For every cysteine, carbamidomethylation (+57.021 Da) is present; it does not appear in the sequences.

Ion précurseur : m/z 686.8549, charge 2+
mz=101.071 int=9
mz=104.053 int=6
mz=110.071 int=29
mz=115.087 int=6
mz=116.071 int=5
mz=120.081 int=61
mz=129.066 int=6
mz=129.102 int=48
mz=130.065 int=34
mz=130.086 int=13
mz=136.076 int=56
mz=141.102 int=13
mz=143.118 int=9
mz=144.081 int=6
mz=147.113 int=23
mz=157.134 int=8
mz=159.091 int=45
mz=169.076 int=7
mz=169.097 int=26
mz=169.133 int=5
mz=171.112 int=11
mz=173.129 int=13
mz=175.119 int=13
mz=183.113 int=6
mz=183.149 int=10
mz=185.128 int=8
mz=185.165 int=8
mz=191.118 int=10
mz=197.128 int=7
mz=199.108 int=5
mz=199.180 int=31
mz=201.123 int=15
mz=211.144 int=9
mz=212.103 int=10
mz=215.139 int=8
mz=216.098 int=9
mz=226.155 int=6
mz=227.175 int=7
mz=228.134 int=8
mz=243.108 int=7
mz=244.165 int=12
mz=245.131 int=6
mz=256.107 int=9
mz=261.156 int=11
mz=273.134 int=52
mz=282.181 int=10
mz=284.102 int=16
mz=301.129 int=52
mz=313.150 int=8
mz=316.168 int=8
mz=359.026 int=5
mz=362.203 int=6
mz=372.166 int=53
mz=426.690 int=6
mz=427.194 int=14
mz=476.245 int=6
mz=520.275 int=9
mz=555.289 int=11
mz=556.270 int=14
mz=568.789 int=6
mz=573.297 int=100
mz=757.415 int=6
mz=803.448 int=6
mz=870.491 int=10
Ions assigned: 147.113 is y1, 261.156 is y2, 362.203 is y3, 476.245 is y4, 573.297 is y5, 757.415 is y7, 301.129 is b2, 372.166 is b3, 129.102 is y1-H2O, 130.086 is y1-NH3, 555.289 is y5-H2O, 556.270 is y5-NH3, 284.102 is b2-NH3, 273.134 is a2, 157.134 is int. LA-CO, 183.149 is int. IP-CO, 185.128 is int. LA, 211.144 is int. IP, 212.103 is int. PN, 216.098 is int. NT, 245.131 is int. ML, 282.181 is int. AIP, 313.150 is int. PNT, 316.168 is int. AML, 427.194 is int. PNTN, 104.053 is M immonium, 159.091 is W immonium
Possible peptides: {"NWAMLAIPNTNK": "secure"}
Mods: none | Formula: C61H97N17O17S | Matched intensity: 53% | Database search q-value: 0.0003 | Precursor neutral mass: 1371.695 Da

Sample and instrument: Protease used: trypsin. The mass spectrometer was Q Exactive. Note that fragments of known charge are reported as if singly charged.